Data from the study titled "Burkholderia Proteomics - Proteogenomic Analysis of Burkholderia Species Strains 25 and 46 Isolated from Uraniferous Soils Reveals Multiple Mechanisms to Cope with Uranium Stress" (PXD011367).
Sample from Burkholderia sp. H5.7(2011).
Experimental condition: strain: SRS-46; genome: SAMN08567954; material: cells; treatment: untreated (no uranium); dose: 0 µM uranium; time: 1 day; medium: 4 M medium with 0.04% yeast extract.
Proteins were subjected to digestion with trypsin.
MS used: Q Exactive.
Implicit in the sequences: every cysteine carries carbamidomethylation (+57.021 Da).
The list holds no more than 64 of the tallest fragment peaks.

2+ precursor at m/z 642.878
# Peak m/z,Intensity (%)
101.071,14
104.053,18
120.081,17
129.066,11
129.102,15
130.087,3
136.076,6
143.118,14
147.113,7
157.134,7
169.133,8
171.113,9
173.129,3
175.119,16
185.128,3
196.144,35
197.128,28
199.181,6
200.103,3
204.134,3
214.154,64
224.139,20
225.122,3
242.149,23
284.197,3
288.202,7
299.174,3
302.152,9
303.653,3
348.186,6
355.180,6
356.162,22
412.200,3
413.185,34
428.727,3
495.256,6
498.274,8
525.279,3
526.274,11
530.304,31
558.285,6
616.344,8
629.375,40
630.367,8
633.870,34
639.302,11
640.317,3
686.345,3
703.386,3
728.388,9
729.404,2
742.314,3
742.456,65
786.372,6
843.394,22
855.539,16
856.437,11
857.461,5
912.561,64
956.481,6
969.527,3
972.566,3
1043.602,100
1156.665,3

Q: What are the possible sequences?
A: QIMGLLVNQLR 99%

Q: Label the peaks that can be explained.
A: y1 (175.119), y2 (288.202), y4 (530.304), y5 (629.375), y6 (742.456), y7 (855.539), y8 (912.561), y9 (1043.602), b2 (242.149), b2-H2O (224.139), b2-NH3 (225.122), b3-H2O (355.180), b3-NH3 (356.162), b4-H2O (412.200), b4-NH3 (413.185), b5-H2O (525.279), b5-NH3 (526.274), a1 (101.071), a2 (214.154), precursor-H2O(2+) (633.870), internal GLL (284.197), internal IMG (302.152), imm M (104.053)
Likely also present: AVSKGDAVQLIGFGSFGSGK, 3+, precursor 642.34. Ions: y1 (147.113), b2 (171.113), y2 (204.134), y4 (348.186), y5 (495.256), b6 (558.285), b8 (728.388), y8 (786.372), y9 (843.394), y10 (956.481)